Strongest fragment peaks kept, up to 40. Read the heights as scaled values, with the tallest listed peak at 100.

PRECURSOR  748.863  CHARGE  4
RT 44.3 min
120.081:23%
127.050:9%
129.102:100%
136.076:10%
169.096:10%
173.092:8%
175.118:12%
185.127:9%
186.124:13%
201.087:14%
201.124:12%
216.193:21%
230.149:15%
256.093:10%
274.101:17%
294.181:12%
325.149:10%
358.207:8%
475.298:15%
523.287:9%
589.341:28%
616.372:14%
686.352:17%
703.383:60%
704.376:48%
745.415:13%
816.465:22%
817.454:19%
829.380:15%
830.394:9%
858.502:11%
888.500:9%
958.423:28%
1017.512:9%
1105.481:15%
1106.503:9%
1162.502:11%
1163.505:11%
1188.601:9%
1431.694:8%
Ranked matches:
  GSEAARAGEEFGKEVNATGDEAINNARTK - probable
Modified residues: none
Chemical formula: C122H198N40O48
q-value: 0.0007
Measured neutral mass: 2991.423 Da
Identified fragments: 475.298 y4; 589.341 y5; 703.383 y6; 816.465 y7; 1188.601 y11; 274.101 b3; 829.380 b9; 958.423 b10; 1105.481 b11; 1162.502 b12; 129.102 y1-H2O; 230.149 y2-H2O; 686.352 y6-NH3; 127.050 b2-H2O; 256.093 b3-H2O; 173.092 int AT; 185.127 int AI; 186.124 int GK; 201.087 int EA; 120.081 F immonium; 1163.505 b12 M+1

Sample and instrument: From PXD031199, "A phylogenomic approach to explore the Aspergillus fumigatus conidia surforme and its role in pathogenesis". The sample: material: conidial surface peptides (trypsin shaving); medium: potato dextrose agar. Peptides were produced with trypsin as the protease. Data acquired on Q Exactive HF.